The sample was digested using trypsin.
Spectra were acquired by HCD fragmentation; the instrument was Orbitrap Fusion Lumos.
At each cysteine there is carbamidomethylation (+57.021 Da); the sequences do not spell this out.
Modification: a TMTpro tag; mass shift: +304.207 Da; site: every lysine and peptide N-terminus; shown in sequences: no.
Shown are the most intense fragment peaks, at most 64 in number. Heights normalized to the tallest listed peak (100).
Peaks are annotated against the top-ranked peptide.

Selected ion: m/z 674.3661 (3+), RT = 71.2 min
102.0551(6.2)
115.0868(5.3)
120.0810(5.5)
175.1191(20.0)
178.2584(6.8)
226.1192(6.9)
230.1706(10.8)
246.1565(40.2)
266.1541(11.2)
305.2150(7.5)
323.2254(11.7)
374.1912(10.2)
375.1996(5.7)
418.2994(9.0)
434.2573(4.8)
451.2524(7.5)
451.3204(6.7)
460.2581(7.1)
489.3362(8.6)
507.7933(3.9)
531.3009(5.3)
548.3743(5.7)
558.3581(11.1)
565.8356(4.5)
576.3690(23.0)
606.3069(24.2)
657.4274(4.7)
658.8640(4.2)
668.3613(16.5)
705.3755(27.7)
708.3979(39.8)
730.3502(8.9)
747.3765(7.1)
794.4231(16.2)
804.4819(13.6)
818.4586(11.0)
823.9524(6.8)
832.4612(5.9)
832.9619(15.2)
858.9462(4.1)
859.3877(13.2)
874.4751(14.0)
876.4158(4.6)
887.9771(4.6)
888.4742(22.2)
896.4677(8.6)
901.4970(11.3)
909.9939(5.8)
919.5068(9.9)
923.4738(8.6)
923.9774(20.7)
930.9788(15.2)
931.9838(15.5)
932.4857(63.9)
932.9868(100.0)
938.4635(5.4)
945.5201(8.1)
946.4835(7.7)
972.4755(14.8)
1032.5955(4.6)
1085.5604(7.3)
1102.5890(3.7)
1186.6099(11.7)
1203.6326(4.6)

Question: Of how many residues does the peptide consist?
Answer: 15 residues in total.

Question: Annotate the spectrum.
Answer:
175.1191 → y1
246.1565 → y2
375.1996 → y3
531.3009 → y4
266.1541 → y4^2+
747.3765 → y6
374.1912 → y6^2+
876.4158 → y7
1102.5890 → y9
1203.6326 → y10
658.8640 → y11^2+
708.3979 → y12^2+
794.4231 → y14^2+
434.2573 → b1
606.3069 → b3
705.3755 → b4
818.4586 → b5
919.5068 → b6
1032.5955 → b7
823.9524 → b12^2+
888.4742 → b13^2+
730.3502 → y6-NH3
859.3877 → y7-NH3
972.4755 → y8-NH3
1085.5604 → y9-NH3
1186.6099 → y10-NH3
901.4970 → b6-H2O
668.3613 → p-H2O^3+
102.0551 → immonium E
305.2150 → cleaved tag

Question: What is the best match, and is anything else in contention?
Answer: EGDVLTLLESEREAR 99%

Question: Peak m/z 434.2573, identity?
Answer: The annotation at m/z 434.2573 is b1, which stands for the first residue (E), charge 1+.